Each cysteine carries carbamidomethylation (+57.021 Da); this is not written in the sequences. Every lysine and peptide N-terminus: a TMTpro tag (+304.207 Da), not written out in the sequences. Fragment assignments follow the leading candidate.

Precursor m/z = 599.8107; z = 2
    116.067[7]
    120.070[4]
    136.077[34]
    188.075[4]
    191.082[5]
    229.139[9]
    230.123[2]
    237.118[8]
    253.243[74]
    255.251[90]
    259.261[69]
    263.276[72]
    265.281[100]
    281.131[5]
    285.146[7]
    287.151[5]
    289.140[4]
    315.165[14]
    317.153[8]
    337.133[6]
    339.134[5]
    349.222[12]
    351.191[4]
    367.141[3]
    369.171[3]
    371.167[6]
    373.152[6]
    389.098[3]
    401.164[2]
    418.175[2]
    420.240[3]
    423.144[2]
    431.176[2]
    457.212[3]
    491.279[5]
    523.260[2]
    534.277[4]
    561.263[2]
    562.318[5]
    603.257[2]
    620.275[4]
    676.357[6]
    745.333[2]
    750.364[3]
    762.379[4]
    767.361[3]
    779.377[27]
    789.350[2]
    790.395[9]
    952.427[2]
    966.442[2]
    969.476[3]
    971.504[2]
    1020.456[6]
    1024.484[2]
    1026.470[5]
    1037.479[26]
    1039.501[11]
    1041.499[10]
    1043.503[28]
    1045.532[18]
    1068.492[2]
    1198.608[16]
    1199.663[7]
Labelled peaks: 523.260: y4, 779.377: y7, 420.240: b1, 491.279: b2, 562.318: b3, 676.357: b4, 790.395: b5, 1024.484: b7, 620.275: y5-NH3, 1198.608: parent, 136.077: Y immonium
Plausible peptides:
1) DAANNYAR - 75%
2) none of these - 25%

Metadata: The sample is from Cricetulus griseus. Conditions of this sample: run type: fraction series; strain: CHO-K1 GS; material: cells; extract: tryptic peptides, high pH reversed-phase fraction; fraction: fraction 1. The sample was digested using trypsin. Data were collected on timsTOF Pro.